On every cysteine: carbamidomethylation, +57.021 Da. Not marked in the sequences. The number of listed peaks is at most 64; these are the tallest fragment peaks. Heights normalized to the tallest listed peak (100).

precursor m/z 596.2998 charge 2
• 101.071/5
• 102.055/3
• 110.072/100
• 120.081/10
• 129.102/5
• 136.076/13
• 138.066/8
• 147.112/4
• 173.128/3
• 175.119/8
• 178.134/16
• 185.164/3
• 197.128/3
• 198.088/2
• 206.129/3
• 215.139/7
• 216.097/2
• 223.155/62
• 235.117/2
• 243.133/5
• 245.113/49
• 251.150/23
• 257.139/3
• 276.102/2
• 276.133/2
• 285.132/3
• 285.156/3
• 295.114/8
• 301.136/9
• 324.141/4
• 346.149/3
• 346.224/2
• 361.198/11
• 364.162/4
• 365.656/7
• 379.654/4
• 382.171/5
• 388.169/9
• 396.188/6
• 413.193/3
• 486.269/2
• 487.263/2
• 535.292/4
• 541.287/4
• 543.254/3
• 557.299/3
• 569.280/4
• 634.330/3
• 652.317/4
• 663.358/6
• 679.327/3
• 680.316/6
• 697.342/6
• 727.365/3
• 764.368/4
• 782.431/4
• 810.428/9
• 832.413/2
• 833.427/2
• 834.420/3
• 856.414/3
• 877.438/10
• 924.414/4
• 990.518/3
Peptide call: HIQGVQFHPE [95%]
PTMs: none; Chemical formula: C54H78N16O15; Calculated mass: 1190.5833 Da; Explained intensity: 60%; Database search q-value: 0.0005
Labelled peaks: 245.113 y2, 382.171 y3, 251.150 b2, 535.292 b5, 663.358 b6, 810.428 b7, 364.162 y3-H2O, 924.414 y8-NH3, 361.198 b3-H2O, 223.155 a2, 782.431 a7, 235.117 int HP, 257.139 int FH-CO, 276.133 int QF, 285.132 int FH, 285.156 int QGV, 413.193 int QFH, 101.071 imm. Q, 102.055 imm. E, 110.072 imm. H, 120.081 imm. F

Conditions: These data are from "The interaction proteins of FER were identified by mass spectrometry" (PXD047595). Sample: Arabidopsis thaliana. Experimental condition: genotype: FER-GFP transgenic; treatment: FER-GFP pull-down. Digestion: trypsin. Measured on Q Exactive Plus (HCD).